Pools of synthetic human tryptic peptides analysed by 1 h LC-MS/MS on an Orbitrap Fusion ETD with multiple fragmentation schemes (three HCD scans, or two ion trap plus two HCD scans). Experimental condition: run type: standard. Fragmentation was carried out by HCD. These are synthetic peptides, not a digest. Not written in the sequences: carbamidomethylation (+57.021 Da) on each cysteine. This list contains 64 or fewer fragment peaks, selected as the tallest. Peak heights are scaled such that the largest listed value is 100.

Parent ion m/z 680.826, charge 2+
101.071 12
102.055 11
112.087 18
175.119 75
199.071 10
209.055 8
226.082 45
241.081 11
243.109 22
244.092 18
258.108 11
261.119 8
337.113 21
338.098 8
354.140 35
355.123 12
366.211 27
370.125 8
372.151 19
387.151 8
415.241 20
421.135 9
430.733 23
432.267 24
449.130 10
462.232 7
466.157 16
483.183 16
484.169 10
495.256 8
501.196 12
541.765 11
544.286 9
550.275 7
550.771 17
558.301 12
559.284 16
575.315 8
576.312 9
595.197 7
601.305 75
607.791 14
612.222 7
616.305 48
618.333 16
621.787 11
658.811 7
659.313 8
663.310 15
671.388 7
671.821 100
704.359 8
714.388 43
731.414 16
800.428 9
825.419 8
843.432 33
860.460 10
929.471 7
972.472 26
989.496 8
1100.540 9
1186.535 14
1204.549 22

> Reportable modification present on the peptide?
Modifications to report: none.

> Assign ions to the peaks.
175.119 [y1 +R] | 432.267 [y3 +TR] | 618.333 [y5 +GE] | 731.414 [y6 +L] | 366.211 [y6^2] | 860.460 [y7 +E] | 430.733 [y7^2] | 989.496 [y8 +E] | 495.256 [y8^2] | 559.284 [y9^2 +Q] | 616.305 [y10^2 +N] | 244.092 [b2 +EN] | 372.151 [b3 +Q] | 501.196 [b4 +E] | 1186.535 [b10] | 415.241 [y3-NH3] | 544.286 [y4-NH3] | 601.305 [y5-NH3] | 714.388 [y6-NH3] | 843.432 [y7-NH3] | 972.472 [y8-NH3] | 1100.540 [y9-NH3] | 550.275 [y9-H2O^2] | 550.771 [y9-NH3^2] | 607.791 [y10-NH3^2] | 226.082 [b2-H2O] | 354.140 [b3-H2O] | 355.123 [b3-NH3] | 483.183 [b4-H2O] | 484.169 [b4-NH3] | 612.222 [b5-H2O] | 102.055 [a1] | 671.821 [precursor-H2O^2] | 243.109 [int(NQ)] | 258.108 [int(QE)] | 387.151 [int(QEE)] | 101.071 [imm. Q] | 112.087 [imm. R-NH3]

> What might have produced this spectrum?
ENQEELGETRR
Confidence: 0.99
Alternatives: none in contention

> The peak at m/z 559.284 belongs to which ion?
The m/z 559.284 peak is y9^2, meaning the last 9 residues (QEELGETRR), charge 2+.